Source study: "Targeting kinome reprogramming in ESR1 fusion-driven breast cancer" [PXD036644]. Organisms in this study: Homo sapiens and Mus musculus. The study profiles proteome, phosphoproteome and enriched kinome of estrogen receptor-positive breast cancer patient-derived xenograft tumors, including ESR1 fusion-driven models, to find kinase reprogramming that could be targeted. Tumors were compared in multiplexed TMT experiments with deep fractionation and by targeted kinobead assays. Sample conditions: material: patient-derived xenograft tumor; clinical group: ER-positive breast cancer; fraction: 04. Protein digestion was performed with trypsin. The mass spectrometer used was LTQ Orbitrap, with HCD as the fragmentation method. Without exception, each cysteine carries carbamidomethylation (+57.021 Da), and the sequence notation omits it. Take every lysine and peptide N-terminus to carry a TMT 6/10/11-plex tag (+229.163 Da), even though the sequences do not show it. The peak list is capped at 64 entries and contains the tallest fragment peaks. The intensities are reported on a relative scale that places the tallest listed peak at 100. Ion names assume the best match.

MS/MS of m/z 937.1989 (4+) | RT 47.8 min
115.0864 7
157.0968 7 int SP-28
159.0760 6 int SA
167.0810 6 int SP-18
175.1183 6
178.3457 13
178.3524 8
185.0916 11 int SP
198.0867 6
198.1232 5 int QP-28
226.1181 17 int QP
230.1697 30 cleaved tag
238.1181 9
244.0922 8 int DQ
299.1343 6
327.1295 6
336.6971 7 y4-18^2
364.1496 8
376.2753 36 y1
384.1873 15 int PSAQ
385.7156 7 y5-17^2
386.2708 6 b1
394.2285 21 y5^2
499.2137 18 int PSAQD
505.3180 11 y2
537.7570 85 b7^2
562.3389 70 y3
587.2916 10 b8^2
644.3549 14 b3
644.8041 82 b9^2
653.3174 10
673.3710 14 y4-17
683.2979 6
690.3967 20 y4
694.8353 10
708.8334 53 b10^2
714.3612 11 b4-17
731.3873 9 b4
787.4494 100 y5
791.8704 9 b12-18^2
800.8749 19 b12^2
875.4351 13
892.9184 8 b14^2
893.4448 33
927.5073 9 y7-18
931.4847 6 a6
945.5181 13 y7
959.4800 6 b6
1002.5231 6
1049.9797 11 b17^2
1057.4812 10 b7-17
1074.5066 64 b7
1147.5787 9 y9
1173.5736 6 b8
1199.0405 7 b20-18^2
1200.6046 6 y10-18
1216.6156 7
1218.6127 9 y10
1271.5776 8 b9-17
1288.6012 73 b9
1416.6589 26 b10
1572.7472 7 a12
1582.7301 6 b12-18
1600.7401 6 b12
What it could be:
  REESPMDVDQPSPSAQDTQSIASDGTPQGEK - 0.99
Molecular formula: C148[13C]8H251N41[15N]2O61S; Explained intensity: 86%; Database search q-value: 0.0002; Taxon: Homo sapiens; Precursor neutral mass: 3744.766 Da; Order not fixed by the main ion series: P5-M6, P11-S12, P13-S14, A15-D17, T18-I21, S23-D24, G25-T26